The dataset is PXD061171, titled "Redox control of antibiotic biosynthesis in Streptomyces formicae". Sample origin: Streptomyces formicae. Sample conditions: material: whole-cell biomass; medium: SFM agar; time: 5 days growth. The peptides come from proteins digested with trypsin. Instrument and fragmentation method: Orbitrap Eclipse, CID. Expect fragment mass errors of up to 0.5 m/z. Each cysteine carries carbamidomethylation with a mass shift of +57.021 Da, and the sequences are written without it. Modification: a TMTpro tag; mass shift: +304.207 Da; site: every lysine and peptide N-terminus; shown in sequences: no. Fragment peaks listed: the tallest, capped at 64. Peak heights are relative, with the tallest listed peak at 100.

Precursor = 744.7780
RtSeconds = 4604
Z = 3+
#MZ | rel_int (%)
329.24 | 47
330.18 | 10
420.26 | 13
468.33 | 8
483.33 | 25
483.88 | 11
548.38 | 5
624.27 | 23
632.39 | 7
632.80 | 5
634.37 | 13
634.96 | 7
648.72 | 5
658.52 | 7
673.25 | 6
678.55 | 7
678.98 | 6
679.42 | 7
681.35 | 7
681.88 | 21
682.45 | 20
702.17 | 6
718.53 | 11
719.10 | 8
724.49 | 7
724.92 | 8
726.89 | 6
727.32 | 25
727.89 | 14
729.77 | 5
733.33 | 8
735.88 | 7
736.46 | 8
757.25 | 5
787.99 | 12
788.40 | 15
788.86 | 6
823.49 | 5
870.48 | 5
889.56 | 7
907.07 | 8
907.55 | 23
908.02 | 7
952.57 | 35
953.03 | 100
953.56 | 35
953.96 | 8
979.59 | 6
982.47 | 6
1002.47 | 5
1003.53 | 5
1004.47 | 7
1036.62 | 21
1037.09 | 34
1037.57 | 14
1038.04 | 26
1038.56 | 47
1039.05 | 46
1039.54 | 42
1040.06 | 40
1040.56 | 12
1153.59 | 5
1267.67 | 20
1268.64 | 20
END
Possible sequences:
  DLKPSNVLVTIDGPR (confidence 99%)
Modifications: only the fixed ones
Precursor mass error: -0.6 ppm
Explained intensity: 29%
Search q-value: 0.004
Source protein: Putative serine/threonine protein kinase (KY5_4270c, A0A291QCI4)
Protein positions: 138-152
Species: Streptomyces formicae
Ion assignments: b12++ 953.03, y3 329.24, b3++ 483.33, b7++ 681.88, y12 1267.67, b9++ 788.40, y12++ 634.37, b1 420.26, y14++ 907.07, b6++ 632.39, y6 658.52, y8 870.48, y11-NH3 1153.59, y7 757.25